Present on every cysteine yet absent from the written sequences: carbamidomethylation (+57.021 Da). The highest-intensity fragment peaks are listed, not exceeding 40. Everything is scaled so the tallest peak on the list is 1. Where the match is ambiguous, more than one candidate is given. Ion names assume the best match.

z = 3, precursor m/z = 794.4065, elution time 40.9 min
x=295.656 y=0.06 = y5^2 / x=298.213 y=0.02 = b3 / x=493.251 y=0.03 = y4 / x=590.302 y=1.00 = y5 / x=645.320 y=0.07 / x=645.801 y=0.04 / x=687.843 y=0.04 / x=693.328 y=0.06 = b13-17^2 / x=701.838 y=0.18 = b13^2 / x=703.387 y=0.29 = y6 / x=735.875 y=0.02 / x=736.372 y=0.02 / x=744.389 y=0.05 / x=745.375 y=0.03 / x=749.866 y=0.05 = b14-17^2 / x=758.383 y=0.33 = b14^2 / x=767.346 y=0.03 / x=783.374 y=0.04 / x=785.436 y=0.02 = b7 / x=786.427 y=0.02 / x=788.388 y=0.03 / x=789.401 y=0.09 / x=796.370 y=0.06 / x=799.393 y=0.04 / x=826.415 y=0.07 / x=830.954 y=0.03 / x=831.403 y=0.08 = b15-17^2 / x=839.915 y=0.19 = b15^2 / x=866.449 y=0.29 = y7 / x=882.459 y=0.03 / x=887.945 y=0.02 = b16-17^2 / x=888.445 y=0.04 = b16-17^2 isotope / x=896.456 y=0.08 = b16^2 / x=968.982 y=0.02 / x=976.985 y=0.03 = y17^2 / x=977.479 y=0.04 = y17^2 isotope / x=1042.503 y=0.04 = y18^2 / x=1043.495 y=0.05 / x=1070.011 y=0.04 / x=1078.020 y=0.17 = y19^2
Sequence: LLAMNNKPSGFDNLYIPGFNR
Chance of being right: 0.90
Calculated monoisotopic mass: 2380.1998 Da | Precursor mass error: -0.9 ppm | Observed mass: 2380.198 Da | Residues whose order the peaks leave open: N5-K7, P8-N13, G18-R21

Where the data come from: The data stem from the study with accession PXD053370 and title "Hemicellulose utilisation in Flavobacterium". The sample was taken from Flavobacterium sp. F52. Cultures harvested at mid-late growth, lysed by boiling in LDS buffer, single SDS-PAGE gel band excised, reduced/alkylated, trypsin digested; nanoLC-ESI-MS/MS on Orbitrap Fusion, 60 min gradient, 25 cm column; MaxQuant LFQ. Sample details: strain: DSM2064 (UW101); material: whole cells; medium: minimal A medium with xyloglucan. The enzyme used for digestion was trypsin. Recorded on Orbitrap Fusion.